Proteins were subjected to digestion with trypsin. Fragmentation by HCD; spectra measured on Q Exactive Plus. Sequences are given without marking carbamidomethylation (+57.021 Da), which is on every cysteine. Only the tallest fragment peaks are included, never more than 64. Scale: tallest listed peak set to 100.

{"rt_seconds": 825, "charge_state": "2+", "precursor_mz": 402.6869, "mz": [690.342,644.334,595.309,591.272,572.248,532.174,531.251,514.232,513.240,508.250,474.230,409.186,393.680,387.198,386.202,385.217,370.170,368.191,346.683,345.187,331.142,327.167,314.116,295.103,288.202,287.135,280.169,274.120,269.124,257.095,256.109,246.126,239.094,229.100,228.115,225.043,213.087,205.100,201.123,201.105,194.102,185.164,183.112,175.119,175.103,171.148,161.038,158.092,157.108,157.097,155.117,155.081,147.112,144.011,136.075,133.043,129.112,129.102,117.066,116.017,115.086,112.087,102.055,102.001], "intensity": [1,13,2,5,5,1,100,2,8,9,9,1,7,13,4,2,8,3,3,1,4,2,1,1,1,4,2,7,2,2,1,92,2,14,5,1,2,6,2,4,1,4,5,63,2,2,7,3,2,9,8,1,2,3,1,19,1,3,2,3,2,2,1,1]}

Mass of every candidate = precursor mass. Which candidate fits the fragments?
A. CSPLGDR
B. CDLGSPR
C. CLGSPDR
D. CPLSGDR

The answer is C. b and y ions matched in the spectrum: 2 for A, 2 for B, 7 for C and 2 for D.

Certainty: firm
Peak annotations: imm. R-NH3 112.087; imm. R 129.112; a1 133.043; y1-H2O 157.108; y1-NH3 158.092; y1 175.119; internal PD 213.087; a2 246.126; b2-H2O 256.109; b2 274.120; b3 331.142; y3-NH3 370.170; y3 387.198; p-H2O^2 393.680; y4 474.230; y5-H2O 513.240; y5 531.251; y6 644.334